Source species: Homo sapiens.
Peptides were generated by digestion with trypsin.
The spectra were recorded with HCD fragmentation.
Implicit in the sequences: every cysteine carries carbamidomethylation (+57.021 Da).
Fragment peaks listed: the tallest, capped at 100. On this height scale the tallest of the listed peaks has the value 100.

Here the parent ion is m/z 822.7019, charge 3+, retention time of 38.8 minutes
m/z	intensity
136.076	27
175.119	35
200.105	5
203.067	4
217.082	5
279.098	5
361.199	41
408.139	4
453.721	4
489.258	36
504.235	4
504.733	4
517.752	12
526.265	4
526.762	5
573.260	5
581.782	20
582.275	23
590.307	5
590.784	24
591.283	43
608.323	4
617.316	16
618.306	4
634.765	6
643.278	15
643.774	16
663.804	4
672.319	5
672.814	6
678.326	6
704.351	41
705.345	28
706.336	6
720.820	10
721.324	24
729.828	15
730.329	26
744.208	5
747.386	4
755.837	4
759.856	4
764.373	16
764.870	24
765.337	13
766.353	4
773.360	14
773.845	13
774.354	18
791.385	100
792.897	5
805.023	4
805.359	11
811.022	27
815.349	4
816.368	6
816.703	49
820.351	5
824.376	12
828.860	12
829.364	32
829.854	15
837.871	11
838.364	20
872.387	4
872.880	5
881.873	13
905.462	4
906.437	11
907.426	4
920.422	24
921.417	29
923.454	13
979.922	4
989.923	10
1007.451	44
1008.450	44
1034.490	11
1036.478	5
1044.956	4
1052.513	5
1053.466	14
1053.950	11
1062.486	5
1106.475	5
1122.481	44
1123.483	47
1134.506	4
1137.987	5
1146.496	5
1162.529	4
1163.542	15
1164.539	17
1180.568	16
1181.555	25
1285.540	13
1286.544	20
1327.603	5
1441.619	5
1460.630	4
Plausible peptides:
  QAATHVSLDQ[Deamidated]EYDSESSQQWR (near certain, 98%)
Molecular formula: C103H152N30O41 | Calculated monoisotopic mass: 2465.0731 Da | Precursor error: +4.4 ppm
Ions assigned: 136.076 imm(Y); 175.119 y1; 200.105 b2; 203.067 internal-DS; 217.082 internal-SE; 279.098 internal-YD; 361.199 y2; 453.721 b9-NH3 2+; 489.258 y3; 504.235 y8 2+; 504.733 y8 2+ isotope; 517.752 b10-H2O 2+; 526.762 b10 2+; 582.275 b11-H2O 2+; 590.307 b6-H2O; 591.283 b11 2+; 608.323 b6; 617.316 y4; 634.765 y10-NH3 2+; 643.278 y10 2+; 643.774 y10 2+ isotope; 663.804 b12-H2O 2+; 672.814 b12 2+; 678.326 b7-NH3; 704.351 y5; 721.324 b13-H2O 2+; 730.329 b13 2+; 765.337 b14-NH3 2+; 773.360 y6-H2O; 773.845 b14 2+; 774.354 y6-NH3; 791.385 y6; 816.703 precursor-H2O 3+; 829.364 b15-H2O 2+; 829.854 b15-NH3 2+; 838.364 b15 2+; 872.880 b16-H2O 2+; 881.873 b16 2+; 905.462 b9-H2O; 906.437 b9-NH3; 920.422 y7; 921.417 y7 isotope; 923.454 b9; 1007.451 y8; 1008.450 y8 isotope; 1034.490 b10-H2O; 1044.956 b19-NH3 2+; 1052.513 b10; 1053.466 b19 2+; 1122.481 y9; 1123.483 y9 isotope; 1137.987 b20-NH3 2+; 1146.496 b20 2+; 1163.542 b11-H2O; 1164.539 b11-NH3; 1181.555 b11; 1285.540 y10; 1286.544 y10 isotope; 1327.603 b12-NH3; 1441.619 b13-H2O